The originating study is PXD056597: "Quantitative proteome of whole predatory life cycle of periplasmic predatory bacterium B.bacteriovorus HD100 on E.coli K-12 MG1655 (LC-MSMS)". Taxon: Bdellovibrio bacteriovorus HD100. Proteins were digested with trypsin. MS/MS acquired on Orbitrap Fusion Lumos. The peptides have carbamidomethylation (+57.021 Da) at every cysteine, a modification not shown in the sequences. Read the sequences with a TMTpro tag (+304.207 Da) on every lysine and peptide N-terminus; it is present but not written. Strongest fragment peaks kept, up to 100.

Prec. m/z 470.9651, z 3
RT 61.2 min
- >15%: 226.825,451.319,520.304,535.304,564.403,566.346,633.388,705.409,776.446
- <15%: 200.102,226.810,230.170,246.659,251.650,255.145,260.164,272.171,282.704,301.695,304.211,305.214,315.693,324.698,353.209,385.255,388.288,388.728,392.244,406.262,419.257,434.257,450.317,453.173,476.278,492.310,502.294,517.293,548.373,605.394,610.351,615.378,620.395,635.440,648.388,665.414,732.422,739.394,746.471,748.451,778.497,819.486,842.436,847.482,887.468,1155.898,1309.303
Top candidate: ETLGAALK 99%
Modified residues: only the fixed ones
Elemental formula: C51[13C]14H113N11[15N]4O18
Calculated mass: 1409.8739 Da
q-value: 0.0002
Protein match: PotD protein (potD, Q6MN45)
Peak identities:
y1: 451.319
y2: 564.403
y2++: 282.704
y3: 635.440
b1: 434.257
b2: 535.304
b3: 648.388
b4: 705.409
b5: 776.446
b6: 847.482
y5-NH3: 746.471
b2-H2O: 517.293
a1: 406.262
a3: 620.395
a5: 748.451
a6: 819.486
int. GAA: 200.102
tag ion: 305.214